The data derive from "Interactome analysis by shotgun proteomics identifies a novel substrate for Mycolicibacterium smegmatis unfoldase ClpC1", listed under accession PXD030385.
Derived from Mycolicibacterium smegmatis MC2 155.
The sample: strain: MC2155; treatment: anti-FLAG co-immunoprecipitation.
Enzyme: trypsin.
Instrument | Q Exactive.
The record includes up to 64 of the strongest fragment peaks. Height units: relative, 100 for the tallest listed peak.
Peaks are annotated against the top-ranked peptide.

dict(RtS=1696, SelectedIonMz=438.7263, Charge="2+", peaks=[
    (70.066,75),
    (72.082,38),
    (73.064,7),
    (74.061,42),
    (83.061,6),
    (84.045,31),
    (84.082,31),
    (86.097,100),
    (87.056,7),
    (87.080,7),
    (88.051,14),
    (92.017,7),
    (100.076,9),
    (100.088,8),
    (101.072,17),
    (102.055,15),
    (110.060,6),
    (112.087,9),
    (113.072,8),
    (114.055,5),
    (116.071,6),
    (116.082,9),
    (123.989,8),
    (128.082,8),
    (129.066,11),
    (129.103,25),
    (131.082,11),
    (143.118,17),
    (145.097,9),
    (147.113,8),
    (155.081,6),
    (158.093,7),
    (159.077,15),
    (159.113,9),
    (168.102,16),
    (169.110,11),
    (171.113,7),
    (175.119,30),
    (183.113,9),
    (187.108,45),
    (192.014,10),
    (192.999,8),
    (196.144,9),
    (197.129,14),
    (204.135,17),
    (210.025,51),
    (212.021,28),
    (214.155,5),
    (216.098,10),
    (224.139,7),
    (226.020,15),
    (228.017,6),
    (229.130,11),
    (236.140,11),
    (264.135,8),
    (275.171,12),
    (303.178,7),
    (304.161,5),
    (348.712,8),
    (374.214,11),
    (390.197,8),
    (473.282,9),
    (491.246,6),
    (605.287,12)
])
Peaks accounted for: y1 147.113, y2 204.135, y3 275.171, y4 390.197, y5 491.246, y6 605.287, b2 159.077, y1-H2O 129.103, y2-NH3 187.108, a1 74.061, a2 131.082, imm K-NH3 84.082, imm L/I 86.097, imm N 87.056
Suggested sequence: TGINTDAGK
Certainty: 0.99
Mods: none
Error: +3.6 ppm
Explained intensity: 34%
Bonds covered: 7 of 8
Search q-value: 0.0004
Protein: 3-dehydroquinate synthase (aroB, I7G891)
Residues whose order the peaks leave open: T1-G2